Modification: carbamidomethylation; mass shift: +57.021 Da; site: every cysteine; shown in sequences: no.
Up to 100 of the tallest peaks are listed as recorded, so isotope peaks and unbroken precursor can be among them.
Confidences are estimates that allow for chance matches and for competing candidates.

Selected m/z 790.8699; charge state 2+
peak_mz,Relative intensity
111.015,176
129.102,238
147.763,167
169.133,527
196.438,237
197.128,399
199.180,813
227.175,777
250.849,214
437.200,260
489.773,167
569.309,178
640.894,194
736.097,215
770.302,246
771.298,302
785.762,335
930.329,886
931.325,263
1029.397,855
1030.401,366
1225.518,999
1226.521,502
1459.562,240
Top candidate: LLEPVVCMSDMMR (high)
Modified residues: only the fixed ones | Elemental formula: C65H113N17O20S4 | Error: +1.4 ppm | Cleavages seen: 6 of 12 | From protein: vesicle-fusing ATPase (VPS4B, A0A671YY05) | Position in protein: 485-497 | Measured neutral mass: 1579.725 Da | Order taken from the database: P4-V5, M8-D10, M11-R13
Peak labels:
* 169.13 = internal PV-28
* 197.13 = internal PV
* 199.18 = a2
* 227.18 = b2
* 437.20 = y3
* 770.30 = y6
* 930.33 = y7
* 931.33 = y7 iso1
* 1029.40 = y8
* 1030.40 = y8 iso1
* 1225.52 = y10
* 1226.52 = y10 iso1

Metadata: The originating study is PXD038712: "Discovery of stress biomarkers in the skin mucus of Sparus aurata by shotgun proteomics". Material from Sparus aurata was analysed. Sample details: material: skin mucus; treatment: hypoxia. Enzyme used for proteolysis: trypsin. Instrument | Q Exactive.